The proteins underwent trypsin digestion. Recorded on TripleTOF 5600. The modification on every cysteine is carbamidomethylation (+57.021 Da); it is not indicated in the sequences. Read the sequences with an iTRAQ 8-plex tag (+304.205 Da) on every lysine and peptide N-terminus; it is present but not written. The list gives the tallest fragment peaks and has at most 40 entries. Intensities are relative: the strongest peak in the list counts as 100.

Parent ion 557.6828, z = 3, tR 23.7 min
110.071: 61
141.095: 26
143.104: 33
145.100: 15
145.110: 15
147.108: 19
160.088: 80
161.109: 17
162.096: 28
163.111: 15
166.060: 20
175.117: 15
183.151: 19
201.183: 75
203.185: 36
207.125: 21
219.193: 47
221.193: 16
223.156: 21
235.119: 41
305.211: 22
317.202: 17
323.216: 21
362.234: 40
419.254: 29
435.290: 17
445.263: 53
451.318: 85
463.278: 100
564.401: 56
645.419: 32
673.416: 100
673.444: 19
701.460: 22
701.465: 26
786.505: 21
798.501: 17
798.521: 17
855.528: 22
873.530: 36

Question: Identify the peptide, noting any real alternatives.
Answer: {"GTPLISPHIK": "99%"}

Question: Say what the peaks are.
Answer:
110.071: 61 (H immonium)
141.095: 26 (unknown)
143.104: 33 (unknown)
145.100: 15 (unknown)
145.110: 15 (unknown)
147.108: 19 (unknown)
160.088: 80 (unknown)
161.109: 17 (unknown)
162.096: 28 (unknown)
163.111: 15 (unknown)
166.060: 20 (unknown)
175.117: 15 (unknown)
183.151: 19 (unknown)
201.183: 75 (unknown)
203.185: 36 (unknown)
207.125: 21 (int(PH-CO))
219.193: 47 (unknown)
221.193: 16 (unknown)
223.156: 21 (unknown)
235.119: 41 (int(PH))
305.211: 22 (tag ion)
317.202: 17 (unknown)
323.216: 21 (unknown)
362.234: 40 (b1)
419.254: 29 (unknown)
435.290: 17 (a2)
445.263: 53 (b2-H2O)
451.318: 85 (y1)
463.278: 100 (b2)
564.401: 56 (y2)
645.419: 32 (a4)
673.416: 100 (b4)
673.444: 19 (unknown)
701.460: 22 (y3)
701.465: 26 (unknown)
786.505: 21 (b5)
798.501: 17 (unknown)
798.521: 17 (y4)
855.528: 22 (b6-H2O)
873.530: 36 (b6)

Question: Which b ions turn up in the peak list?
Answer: b1, b2, b4, b5 and b6.

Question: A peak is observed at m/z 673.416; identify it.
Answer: You are looking at b4 at m/z 673.416, which corresponds to the first 4 residues (GTPL), charge 1+.